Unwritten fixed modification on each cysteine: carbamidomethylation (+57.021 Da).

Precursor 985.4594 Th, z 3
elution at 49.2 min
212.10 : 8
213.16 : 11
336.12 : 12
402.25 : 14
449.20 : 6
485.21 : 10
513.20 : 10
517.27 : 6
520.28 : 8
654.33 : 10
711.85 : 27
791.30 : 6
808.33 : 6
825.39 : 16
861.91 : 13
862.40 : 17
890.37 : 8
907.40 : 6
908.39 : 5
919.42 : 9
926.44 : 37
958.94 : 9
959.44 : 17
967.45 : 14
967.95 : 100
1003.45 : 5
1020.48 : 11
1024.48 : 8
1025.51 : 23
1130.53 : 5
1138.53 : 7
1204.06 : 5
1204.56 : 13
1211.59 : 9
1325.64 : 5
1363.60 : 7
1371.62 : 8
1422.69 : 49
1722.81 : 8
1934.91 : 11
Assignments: 402.25 y3, 517.27 y4, 654.33 y5, 825.39 y7, 926.44 y8, 1025.51 y9, 1211.59 y10, 1325.64 y11, 1422.69 y12, 711.85 y12²⁺, 1722.81 y15, 861.91 y15²⁺, 919.42 y16²⁺, 967.95 y17²⁺, 1024.48 y18²⁺, 1138.53 y20²⁺, 1204.06 y21²⁺, 1371.62 y24²⁺, 213.16 b2, 907.40 b8, 1020.48 b9, 958.94 y17-H2O²⁺, 959.44 y17-NH3²⁺, 890.37 b8-NH3, 1003.45 b9-NH3, 212.10 PN internal, 336.12 DGY internal, 862.40 y15²⁺ iso1, 1204.56 y21²⁺ iso1
Possible peptides: {"IVDGYMNNLPN(deam)GGWPNWVTGNHDNLR": "99%"}
Molecular formula: C130H188N38O40S
Calculated mass: 2953.3566 Da
Cleavages seen: 16 of 25
Measured neutral mass: 2953.356 Da

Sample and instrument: The sample derives from Nezara viridula. Proteins were proteolysed with trypsin. For these measurements the instrument was Q Exactive Plus.